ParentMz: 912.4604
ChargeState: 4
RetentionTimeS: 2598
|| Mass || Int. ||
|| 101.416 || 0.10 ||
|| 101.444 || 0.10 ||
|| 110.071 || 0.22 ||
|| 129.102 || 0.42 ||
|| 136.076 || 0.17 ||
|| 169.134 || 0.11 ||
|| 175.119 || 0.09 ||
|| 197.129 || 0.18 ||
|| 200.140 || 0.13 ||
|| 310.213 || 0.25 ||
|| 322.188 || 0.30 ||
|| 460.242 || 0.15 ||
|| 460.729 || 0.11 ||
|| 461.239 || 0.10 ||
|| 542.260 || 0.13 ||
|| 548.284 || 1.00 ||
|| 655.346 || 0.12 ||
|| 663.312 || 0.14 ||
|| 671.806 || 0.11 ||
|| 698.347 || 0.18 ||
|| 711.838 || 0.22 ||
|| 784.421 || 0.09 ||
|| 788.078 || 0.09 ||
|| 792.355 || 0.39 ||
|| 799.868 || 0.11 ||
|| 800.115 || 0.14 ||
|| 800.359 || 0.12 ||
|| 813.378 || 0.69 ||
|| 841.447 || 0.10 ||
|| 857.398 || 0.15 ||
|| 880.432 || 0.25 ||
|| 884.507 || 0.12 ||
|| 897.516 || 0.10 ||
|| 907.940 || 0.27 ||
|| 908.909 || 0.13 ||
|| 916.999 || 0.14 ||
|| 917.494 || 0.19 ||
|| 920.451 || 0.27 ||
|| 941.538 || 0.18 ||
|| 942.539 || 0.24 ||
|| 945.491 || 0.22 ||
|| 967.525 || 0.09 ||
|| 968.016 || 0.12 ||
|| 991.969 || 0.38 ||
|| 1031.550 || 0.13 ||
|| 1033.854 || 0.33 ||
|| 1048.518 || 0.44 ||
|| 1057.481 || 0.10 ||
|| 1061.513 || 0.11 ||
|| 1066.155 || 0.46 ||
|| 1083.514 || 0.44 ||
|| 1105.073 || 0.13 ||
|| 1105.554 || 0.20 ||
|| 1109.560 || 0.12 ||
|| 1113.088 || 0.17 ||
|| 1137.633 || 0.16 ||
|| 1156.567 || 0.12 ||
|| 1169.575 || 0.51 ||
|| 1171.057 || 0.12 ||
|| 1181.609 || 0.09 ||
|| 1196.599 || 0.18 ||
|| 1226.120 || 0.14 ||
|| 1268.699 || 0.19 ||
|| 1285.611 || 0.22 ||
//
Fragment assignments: y1+ = 175.119; y2+ = 322.188; y4+ = 548.284; y5+ = 663.312; y6+ = 792.355; y7+ = 920.451; y7++ = 460.729; y8+ = 1083.514; y8++ = 542.260; y9+ = 1196.599; y10++ = 655.346; y15++ = 916.999; y16++ = 967.525; y17++ = 1031.550; y18++ = 1113.088; y19++ = 1181.609; y19+++ = 788.078; y23+++ = 945.491; b6+ = 698.347; b7+ = 813.378; b10+ = 1156.567; b11+ = 1285.611; b12++ = 711.838; b14++ = 857.398; b17++ = 991.969; b18++ = 1048.518; b20++ = 1169.575; b21++ = 1226.120; b26+++ = 1033.854; imm H = 110.071; imm Y = 136.076; y15++ isotope = 917.494
Matches:
1. TVRPEDDPFVEHYQTPAILEILYKEDPEFR (prob. 99%)
Modifications: none
Formula: C167H248N40O52
Calculated mass: 3645.7991 Da
Explained intensity: 61%
Bond coverage: 19 of 29
Source protein: DUF2193 domain-containing protein (MMP0961, Q6LYM9)
Taxon: Methanococcus maripaludis
Observed mass: 3645.812 Da
Stretches of unproven order: T1-D6, P8-V10, P16-A17, L19-E20, P27-E28

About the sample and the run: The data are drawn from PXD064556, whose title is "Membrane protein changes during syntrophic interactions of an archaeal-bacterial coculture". Organisms in this study: Nitratidesulfovibrio vulgaris str. Hildenborough and Methanococcus maripaludis S2. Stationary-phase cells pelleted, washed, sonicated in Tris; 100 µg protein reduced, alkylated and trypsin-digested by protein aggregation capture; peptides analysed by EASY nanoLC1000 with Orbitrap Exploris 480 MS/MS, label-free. Conditions of this sample: treatment: monoculture; material: whole cells; medium: CCMA medium, anaerobic, 37 °C; time: stationary phase. Digested with trypsin. The measurements used Orbitrap Exploris 480 as the mass spectrometer and HCD for fragmentation.